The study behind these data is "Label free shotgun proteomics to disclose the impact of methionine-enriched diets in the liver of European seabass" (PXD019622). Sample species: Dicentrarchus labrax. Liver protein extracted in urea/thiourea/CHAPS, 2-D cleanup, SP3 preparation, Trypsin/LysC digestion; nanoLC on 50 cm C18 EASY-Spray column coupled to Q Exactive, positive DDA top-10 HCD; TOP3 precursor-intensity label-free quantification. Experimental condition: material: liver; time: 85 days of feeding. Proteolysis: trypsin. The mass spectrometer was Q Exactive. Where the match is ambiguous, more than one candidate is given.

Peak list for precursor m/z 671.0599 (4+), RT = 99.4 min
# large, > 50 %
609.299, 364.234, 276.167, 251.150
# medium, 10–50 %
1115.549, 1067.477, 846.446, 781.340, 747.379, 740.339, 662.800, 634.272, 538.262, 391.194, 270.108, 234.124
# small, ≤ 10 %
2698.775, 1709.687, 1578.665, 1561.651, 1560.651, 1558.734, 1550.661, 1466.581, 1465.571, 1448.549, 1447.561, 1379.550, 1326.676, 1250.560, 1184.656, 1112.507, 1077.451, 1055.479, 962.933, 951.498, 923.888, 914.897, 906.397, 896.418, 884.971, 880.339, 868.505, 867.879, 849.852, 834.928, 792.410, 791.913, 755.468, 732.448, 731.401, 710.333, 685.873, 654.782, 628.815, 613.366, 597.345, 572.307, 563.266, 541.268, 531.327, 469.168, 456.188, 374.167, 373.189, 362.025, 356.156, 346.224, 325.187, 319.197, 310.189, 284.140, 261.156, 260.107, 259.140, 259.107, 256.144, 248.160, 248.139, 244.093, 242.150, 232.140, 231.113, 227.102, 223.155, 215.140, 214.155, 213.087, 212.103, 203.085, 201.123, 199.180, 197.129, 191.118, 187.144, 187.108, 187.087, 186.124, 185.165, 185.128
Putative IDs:
  LHIPWGDQDNQQHGDSLMAFDTR	99%
Modified residues: none
Bonds covered: 11 of 22
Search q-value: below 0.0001
Measured neutral mass: 2680.210 Da
Peaks accounted for:
201.123  internal SL
203.085  internal MA
223.155  a2
244.093  internal DQ
251.150  b2
256.144  internal PW-CO
259.140  y2-NH3
276.167  y2
284.140  internal PW
346.224  b3-H2O
364.234  b3
374.167  y3-NH3
391.194  y3
456.188  internal PWGD
538.262  y4
609.299  y5
740.339  y6
867.879  y15^2
906.397  b16-NH3^2
914.897  b16^2
962.933  b17-NH3^2
1055.479  y9
1112.507  y10